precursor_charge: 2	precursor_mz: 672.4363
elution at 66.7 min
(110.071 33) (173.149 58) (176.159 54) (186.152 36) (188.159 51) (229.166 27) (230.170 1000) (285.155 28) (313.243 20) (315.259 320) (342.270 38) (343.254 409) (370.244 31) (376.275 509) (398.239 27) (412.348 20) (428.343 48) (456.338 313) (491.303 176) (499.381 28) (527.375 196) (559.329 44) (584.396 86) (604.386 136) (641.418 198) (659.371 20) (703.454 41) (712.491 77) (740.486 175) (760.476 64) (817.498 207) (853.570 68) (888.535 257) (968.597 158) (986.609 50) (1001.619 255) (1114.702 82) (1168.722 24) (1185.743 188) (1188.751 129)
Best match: (tmt)-ILAGGVIDK(tmt) (very high)
Molecular formula: C56[13C]8H112N12[15N]2O16
Calculated mass: 1342.8590 Da
Precursor error: -0.7 ppm
Explained intensity: 84%
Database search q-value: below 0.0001
Source protein: RE31492p (vari, Q8SXI6)
Precursor neutral mass: 1342.858 Da
Residues the ladder does not order: none
What each peak is:
(110.071 33)(none) (173.149 58)(none) (176.159 54)(none) (186.152 36)(none) (188.159 51)(none) (229.166 27)(none) (230.170 1000)(intact tag) (285.155 28)(int(AGGV)) (313.243 20)(none) (315.259 320)(a1) (342.270 38)(none) (343.254 409)(b1) (370.244 31)(none) (376.275 509)(y1) (398.239 27)(none) (412.348 20)(none) (428.343 48)(a2) (456.338 313)(b2) (491.303 176)(y2) (499.381 28)(a3) (527.375 196)(b3) (559.329 44)(none) (584.396 86)(b4) (604.386 136)(y3) (641.418 198)(b5) (659.371 20)(none) (703.454 41)(y4) (712.491 77)(a6) (740.486 175)(b6) (760.476 64)(y5) (817.498 207)(y6) (853.570 68)(b7) (888.535 257)(y7) (968.597 158)(b8) (986.609 50)(none) (1001.619 255)(y8) (1114.702 82)(none) (1168.722 24)(none) (1185.743 188)(none) (1188.751 129)(none)

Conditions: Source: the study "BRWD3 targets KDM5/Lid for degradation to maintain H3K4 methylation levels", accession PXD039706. The sample was prepared from Drosophila melanogaster. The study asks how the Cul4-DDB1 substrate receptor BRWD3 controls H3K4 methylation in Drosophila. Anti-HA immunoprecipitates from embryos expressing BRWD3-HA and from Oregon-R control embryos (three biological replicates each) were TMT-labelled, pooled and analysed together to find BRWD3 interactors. 18-24 h embryos lysed in NP40 buffer; anti-HA magnetic bead IP; methanol/chloroform precipitation, trypsin digestion, TMT10plex labelling, pooled; MudPIT (C18/SCX) nanoLC-MS/MS with data-dependent HCD on Orbitrap. The sample: material: embryos; time: 18-24 h after egg laying; extract: anti-HA immunoprecipitation; mixed conditions: BRWD3-HA IP and Oregon-R control IP, 3 replicates each. The sample was digested using trypsin. Tandem mass spectra were obtained on Orbitrap Fusion by means of HCD fragmentation.